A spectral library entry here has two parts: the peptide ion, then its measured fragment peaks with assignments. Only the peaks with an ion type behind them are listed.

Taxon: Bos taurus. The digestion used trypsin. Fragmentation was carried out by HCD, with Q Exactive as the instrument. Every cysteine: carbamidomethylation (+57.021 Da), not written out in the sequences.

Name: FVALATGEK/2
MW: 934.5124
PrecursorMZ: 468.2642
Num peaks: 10
147.113 45 y1
219.149 37 a2
247.144 12 b2
258.144 6 y2-H2O
276.156 8 y2
434.226 6 y4
505.265 8 y5
618.345 10 y6
689.372 100 y7
788.449 5 y8
Estimated confidence: high, 99%

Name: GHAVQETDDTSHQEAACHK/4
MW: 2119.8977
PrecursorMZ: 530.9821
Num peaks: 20
167.092 17 a2
195.088 46 b2
266.126 76 b3
284.173 15 y2
337.198 21 a4
365.192 67 b4
444.203 19 y3
490.724 29 y8^2
493.255 61 b5
515.242 18 y4
534.241 27 y9^2
584.763 43 y10^2
586.279 28 y5
622.296 58 b6
642.278 82 y11^2
691.281 14 y12-NH3^2
699.792 100 y12^2
715.322 33 y6
750.314 43 y13^2
843.373 19 y7
Estimated confidence: high, 99%

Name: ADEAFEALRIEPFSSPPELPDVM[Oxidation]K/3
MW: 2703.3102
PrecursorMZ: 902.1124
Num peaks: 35
147.112 8 y1
187.072 15 b2
201.087 7 internal-EA
217.133 10 internal-PF-CO
243.134 9 internal-IE
245.128 9 internal-PF
294.147 11 y2
312.154 8 internal-PDV
316.114 16 b3
387.150 12 b4
393.216 9 y3
472.741 11 y8^2
489.269 18 y9-CH4SO^2
521.268 100 y9^2
541.299 8 y5-CH4SO
605.298 28 y5
649.319 9 internal-PPELPD
718.385 12 y6
730.358 9 y13^2
880.482 13 y8-CH4SO
944.475 31 y8
977.533 16 y9-CH4SO
1003.488 12 b9
1041.529 62 y9
1116.566 8 b10
1128.571 16 y10
1159.596 12 y20^2
1215.591 12 y11
1245.612 56 b11
1459.717 8 y13
1576.780 7 b14
1635.803 7 a15
1645.783 9 b15-H2O
1646.782 10 b15-NH3
1663.805 25 b15
Estimated confidence: high, 99%